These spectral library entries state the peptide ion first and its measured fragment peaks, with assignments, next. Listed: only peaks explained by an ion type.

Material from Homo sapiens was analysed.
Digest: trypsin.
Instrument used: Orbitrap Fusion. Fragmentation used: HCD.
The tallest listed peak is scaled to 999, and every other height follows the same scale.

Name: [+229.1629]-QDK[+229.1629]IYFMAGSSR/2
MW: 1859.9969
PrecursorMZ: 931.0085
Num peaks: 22
175.119 212 y1
230.170 425 cleaved tag
358.228 123 b1
473.256 386 b2
627.368 126 b6^2
692.891 116 b7^2
694.882 618 y10^2
728.406 105 b8^2
752.396 110 y11^2
755.351 107 y7
756.917 89 b9^2
830.518 135 b3
918.413 206 y8
922.001 280 p-18^2
922.496 999 p-17^2
943.597 125 b4
1031.499 123 y9
1106.661 103 b5
1253.730 95 b6
1388.754 263 y10
1503.781 91 y11
1504.787 102 y11 isotope
Chance of being right: 99%

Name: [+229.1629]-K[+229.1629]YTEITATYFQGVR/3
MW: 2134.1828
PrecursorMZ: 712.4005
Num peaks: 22
120.081 181 Imm-F
136.076 230 Imm-Y
175.119 338 y1
230.170 492 cleaved tag
294.217 167 b1^2
426.273 173 b3^2
490.794 999 b4^2
547.337 439 b5^2
597.861 475 b6^2
606.336 194 y5
633.379 274 b7^2
674.897 240 b8-18^2
683.903 434 b8^2
706.399 321 p-18^3
756.431 204 b9-18^2
765.436 150 b9^2
769.398 306 y6
870.445 363 y7
941.485 402 y8
1042.532 729 y9
1155.616 302 y10
1284.653 156 y11
Chance of being right: 99%

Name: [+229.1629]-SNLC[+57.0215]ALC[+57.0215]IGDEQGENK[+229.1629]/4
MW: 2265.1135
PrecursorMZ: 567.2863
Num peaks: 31
102.055 89 Imm-E
133.043 355 Imm-C(cam)
173.055 71 internal GD
187.071 74 internal GE
230.170 209 cleaved tag
246.127 380 internal LC[+57.0215]-28
274.121 183 internal LC[+57.0215]
302.097 84 internal GDE
345.158 71 internal LC[+57.0215]A
376.275 375 y1
431.245 411 b2
446.170 108 internal C[+57.0215]IGD
473.292 87 y2-17
490.318 858 y2
516.333 91 a3
544.329 445 b3
619.360 150 y3
658.375 66 y4-18
659.359 68 y4-17
676.382 765 y4
704.360 394 b4
747.402 124 a5
775.397 999 b5
787.414 95 y5-17
804.443 137 y5
888.481 433 b6
933.483 92 y6
1048.509 274 b7
1088.504 89 y8-17
1105.531 259 y8
1218.615 63 b9
Chance of being right: 99%

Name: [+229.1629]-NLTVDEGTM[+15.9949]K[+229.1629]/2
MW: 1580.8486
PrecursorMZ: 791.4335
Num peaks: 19
230.170 132 cleaved tag
344.213 67 b1
376.275 61 y1
429.302 27 a2
457.297 44 b2
459.312 22 y2-64
558.344 50 b3
617.382 36 y4-64
657.414 25 b4
746.429 81 y5-64
759.433 999 p-64^2
772.441 102 b5
782.924 39 p-17^2
810.420 23 y5
861.450 42 y6-64
901.483 37 b6
960.520 33 y7-64
1061.569 43 y8-64
1174.648 27 y9-64
Chance of being right: 99%